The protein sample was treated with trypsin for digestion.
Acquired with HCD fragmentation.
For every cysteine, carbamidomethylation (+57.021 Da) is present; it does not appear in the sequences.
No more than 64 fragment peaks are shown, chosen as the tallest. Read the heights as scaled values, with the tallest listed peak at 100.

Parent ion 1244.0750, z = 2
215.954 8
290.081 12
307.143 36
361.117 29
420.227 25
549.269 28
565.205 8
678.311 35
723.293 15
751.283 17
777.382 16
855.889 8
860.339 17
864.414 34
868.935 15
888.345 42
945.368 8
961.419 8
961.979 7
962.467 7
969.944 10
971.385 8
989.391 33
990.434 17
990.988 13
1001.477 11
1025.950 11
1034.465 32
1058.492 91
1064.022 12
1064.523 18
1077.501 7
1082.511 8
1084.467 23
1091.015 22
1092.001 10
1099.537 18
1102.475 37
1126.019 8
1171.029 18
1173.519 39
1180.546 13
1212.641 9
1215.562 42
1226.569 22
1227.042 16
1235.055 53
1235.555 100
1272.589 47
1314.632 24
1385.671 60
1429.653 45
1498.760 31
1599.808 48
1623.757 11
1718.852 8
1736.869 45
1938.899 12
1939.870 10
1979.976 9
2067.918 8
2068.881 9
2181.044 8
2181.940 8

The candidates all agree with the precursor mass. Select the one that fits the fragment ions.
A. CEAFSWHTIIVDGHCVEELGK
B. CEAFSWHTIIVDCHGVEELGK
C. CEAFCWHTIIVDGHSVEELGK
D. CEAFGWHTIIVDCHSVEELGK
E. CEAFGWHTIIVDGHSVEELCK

Option E: CEAFGWHTIIVDGHSVEELCK.

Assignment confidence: 0.99
Interpreted peaks:
- 1235.555: parent-NH3++
- 1058.492: y9
- 1385.671: y12
- 1235.055: parent-H2O++
- 1599.808: y14
- 1272.589: y11
- 1429.653: b12
- 1736.869: y15
- 1215.562: b10
- 888.345: b7
- 1173.519: y10
- 1102.475: b9
- 307.143: y2
- 678.311: y5
- 864.414: y7
- 989.391: b8
- 1034.465: b18++
- 1498.760: y13
- 361.117: b3
- 549.269: y4
- 420.227: y3
- 1314.632: b11
- 1084.467: b9-H2O
- 1091.015: b19++
- 1171.029: b20++
- 1064.523: y18++ isotope
- 1099.537: y19++
- 751.283: b6
- 777.382: y6
- 723.293: a6
- 868.935: y15++
- 1938.899: b17
- 290.081: b2
- 1064.022: y18++
- 1623.757: b14
- 1001.477: y8
- 969.944: b17++
- 1979.976: y17
- 2067.918: b18
- 565.205: b5
- 855.889: b15++
- 971.385: b8-H2O
- 1718.852: y15-H2O
- 961.979: y16++